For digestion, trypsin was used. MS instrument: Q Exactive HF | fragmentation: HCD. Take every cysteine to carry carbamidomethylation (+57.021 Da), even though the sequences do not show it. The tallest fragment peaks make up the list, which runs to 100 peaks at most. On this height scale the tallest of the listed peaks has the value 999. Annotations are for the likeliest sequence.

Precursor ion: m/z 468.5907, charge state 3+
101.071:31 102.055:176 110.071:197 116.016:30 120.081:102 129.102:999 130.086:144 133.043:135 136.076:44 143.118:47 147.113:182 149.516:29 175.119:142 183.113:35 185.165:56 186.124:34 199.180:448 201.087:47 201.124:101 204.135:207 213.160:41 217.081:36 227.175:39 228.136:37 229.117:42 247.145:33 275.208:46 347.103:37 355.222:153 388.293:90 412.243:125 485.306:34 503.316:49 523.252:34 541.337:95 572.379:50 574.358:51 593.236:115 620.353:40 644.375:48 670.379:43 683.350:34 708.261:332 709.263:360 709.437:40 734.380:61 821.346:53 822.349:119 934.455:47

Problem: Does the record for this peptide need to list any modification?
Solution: No reportable modification.

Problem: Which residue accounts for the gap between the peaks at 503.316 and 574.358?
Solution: The gap equals 71.042 and corresponds to alanine (A), which has a residue mass of 71.037.

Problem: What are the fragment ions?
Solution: [(147.113, "y_1"), (275.208, "y_2"), (388.293, "y_3"), (503.316, "y_4"), (574.358, "y_5"), (734.380, "y_6"), (934.455, "y_8"), (541.337, "b_5"), (670.379, "b_6"), (129.102, "y_1-H2O"), (130.086, "y_1-NH3"), (485.306, "y_4-H2O"), (523.252, "y_9-H2O^2"), (102.055, "imm(E)"), (133.043, "imm(C(cam))")]

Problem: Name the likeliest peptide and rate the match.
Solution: KLVEAECADLKK
How sure: 0.99

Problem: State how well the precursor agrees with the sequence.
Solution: Since the calculated m/z is 468.5903, the error works out to +0.9 ppm.

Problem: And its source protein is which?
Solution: Myosin-2 (myo-2, P12845), residues 957 to 968.

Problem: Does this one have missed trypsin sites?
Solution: n = 2; after K1 and K11.